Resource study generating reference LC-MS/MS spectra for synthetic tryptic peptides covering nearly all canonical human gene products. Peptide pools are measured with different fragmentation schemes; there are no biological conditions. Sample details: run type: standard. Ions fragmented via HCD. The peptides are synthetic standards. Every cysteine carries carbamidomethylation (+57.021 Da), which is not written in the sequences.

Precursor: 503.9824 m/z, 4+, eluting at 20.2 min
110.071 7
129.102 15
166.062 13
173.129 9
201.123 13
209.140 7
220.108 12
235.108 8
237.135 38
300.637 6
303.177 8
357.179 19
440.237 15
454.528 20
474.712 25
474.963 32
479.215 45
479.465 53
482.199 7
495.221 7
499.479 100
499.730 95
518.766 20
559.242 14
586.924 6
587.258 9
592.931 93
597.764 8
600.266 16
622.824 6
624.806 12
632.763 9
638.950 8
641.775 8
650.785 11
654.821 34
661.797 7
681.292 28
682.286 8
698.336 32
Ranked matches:
#1 VHTGEKPFECDICHQR, probability 0.99
Modified residues: only the fixed ones
Calculated monoisotopic mass: 2011.8993 Da
Error: +0.6 ppm
Intensity explained: 66%
Bond coverage: 8 of 15
Observed mass: 2011.900 Da
Stretches of unproven order: T3-K6, F8-D11, Q15-R16
Peaks accounted for: immonium H 110.07, a2 209.14, b2 237.14, y4(2+) 300.64, y2 303.18, y5(2+) 357.18, y3 440.24, y10(3+) 454.53, y15(4+) 479.22, y15(4+)+i 479.47, prec-H2O(4+) 499.48, prec-NH3(4+) 499.73, y14(3+) 592.93, y4 600.27, y9(2+) 632.76, b11-H2O(2+) 641.78, b11(2+) 650.79, y10(2+) 681.29